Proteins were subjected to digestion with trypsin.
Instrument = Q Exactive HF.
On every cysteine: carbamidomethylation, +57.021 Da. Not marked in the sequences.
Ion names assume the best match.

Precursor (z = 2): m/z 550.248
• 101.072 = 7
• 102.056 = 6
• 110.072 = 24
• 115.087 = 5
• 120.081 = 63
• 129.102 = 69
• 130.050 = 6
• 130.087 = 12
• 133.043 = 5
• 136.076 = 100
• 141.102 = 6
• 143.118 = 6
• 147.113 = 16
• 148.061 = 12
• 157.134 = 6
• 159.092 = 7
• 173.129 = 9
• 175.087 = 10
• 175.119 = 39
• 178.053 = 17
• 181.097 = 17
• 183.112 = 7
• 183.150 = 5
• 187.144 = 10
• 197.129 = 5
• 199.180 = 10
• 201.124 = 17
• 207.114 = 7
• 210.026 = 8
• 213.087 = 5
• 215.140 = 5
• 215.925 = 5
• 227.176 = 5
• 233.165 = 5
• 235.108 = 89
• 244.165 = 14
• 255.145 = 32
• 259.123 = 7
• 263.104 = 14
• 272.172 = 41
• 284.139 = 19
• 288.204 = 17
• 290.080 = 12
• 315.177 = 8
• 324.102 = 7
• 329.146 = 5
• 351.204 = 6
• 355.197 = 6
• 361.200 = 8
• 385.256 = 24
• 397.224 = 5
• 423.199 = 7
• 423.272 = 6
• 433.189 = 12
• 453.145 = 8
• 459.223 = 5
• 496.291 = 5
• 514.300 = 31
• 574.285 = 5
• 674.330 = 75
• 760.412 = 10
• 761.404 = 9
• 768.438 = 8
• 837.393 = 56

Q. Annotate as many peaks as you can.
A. 102.056: Imm-E; 120.081: Imm-F; 133.043: Imm-C(cam); 136.076: Imm-Y; 175.119: y(1); 235.108: a(2); 255.145: y(2)-NH3; 263.104: b(2); 272.172: y(2); 290.080: internal-CE; 324.102: internal-YC; 385.256: y(3); 453.145: internal-YCE; 496.291: y(4)-H2O; 514.300: y(4); 674.330: y(5); 837.393: y(6)

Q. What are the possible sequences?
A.
1) DFYCEIPR: 99%

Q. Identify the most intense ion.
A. For m/z 136.076, the assignment is Imm-Y: the immonium ion of tyrosine.